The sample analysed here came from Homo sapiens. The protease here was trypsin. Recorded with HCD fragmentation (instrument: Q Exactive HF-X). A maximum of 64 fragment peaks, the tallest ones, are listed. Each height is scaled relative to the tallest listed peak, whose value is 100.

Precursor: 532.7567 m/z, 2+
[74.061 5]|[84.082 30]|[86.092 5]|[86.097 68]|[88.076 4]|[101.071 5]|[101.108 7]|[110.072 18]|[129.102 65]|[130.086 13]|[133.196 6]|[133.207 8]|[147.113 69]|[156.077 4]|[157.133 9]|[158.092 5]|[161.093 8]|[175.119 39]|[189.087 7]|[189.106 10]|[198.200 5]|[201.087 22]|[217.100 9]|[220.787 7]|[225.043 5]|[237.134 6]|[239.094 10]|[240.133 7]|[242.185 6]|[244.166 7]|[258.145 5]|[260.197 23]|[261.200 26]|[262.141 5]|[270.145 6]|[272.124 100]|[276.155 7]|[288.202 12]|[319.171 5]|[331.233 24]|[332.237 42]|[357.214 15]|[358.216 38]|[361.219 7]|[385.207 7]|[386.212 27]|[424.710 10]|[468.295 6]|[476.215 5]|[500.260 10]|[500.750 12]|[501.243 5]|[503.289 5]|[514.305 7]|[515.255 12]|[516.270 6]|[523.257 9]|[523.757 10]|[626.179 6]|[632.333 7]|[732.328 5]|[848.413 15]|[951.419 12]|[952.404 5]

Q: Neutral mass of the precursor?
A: 1063.499 Da, from (m/z − 1.00728) × 2.

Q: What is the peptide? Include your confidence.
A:
- ICSEEERAK: 98%

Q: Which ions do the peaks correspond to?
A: 84.082 -> imm. K-NH3, 86.097 -> imm. L/I, 101.108 -> imm. K, 129.102 -> y1-H2O, 130.086 -> y1-NH3, 147.113 -> y1, 189.106 -> a2, 217.100 -> b2, 424.710 -> y7++, 476.215 -> y8++, 503.289 -> y4, 523.757 -> prec-H2O++, 632.333 -> y5, 848.413 -> y7, 951.419 -> y8